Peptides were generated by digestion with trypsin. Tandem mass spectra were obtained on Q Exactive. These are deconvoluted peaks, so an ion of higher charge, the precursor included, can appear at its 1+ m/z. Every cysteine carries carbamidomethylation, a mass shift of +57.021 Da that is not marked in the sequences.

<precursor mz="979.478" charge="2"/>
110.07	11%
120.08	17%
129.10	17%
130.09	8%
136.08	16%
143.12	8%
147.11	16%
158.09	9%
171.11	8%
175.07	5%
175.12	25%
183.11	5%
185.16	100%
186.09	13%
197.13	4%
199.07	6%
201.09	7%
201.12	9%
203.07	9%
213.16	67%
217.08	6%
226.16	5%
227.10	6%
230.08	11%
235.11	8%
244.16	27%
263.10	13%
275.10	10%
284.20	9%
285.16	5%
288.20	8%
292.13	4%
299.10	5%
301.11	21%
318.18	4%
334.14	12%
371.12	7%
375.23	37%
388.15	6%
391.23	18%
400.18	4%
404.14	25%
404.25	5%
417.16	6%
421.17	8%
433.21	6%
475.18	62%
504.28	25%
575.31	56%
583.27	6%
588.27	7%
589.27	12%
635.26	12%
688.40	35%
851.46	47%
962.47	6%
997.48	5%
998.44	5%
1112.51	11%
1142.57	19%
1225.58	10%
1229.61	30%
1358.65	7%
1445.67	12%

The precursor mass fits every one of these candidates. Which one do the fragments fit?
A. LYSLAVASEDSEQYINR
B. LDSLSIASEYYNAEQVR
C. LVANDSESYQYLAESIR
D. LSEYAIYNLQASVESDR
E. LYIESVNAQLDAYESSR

Candidate C.

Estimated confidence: 99%
Matched peaks:
immonium Y	136.08
int VA-CO	143.12
y(1)-NH3	158.09
int VA	171.11
int DS-CO	175.07
y(1)	175.12
int SI-H2O	183.11
a(2)	185.16
int AN	186.09
int SE-H2O	199.07
int AE	201.09
int SI	201.12
int DS	203.07
b(2)	213.16
int SE	217.08
int ND	230.08
b(3)	284.20
int VAN	285.16
y(2)	288.20
int YQ	292.13
int AND	301.11
y(3)	375.23
int ANDS	388.15
int VAND	400.18
y(4)	504.28
y(5)	575.31
b(6)-NH3	583.27
y(6)	688.40
y(7)	851.46
y(9)	1142.57
y(10)	1229.61
y(11)	1358.65
y(12)	1445.67